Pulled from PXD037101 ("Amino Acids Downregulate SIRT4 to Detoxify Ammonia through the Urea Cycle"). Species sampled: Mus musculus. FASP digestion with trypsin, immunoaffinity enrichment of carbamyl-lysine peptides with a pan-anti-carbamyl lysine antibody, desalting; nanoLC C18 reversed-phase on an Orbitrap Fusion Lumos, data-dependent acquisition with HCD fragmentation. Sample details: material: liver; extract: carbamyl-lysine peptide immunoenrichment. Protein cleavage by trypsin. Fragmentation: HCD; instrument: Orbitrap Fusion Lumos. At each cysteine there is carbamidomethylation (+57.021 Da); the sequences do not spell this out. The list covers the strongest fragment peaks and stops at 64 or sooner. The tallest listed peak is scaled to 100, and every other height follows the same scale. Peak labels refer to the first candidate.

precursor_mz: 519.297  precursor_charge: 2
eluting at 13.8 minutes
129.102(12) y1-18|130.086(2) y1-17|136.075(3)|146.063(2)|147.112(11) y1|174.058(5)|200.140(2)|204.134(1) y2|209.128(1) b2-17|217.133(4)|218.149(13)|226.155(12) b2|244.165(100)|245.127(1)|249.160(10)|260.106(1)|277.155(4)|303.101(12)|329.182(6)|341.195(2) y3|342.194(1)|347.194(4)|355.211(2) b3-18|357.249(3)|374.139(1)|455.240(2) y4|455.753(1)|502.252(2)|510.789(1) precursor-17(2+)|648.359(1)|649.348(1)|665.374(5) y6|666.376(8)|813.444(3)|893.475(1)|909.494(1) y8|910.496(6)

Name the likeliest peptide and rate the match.
KPFPINHGK - secure

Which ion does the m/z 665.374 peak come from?
Ion: y6. m/z: 665.374. Corresponds to the last 6 residues (PINHGK), charge 1+.

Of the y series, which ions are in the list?
y1, y2, y3, y4, y6 and y8.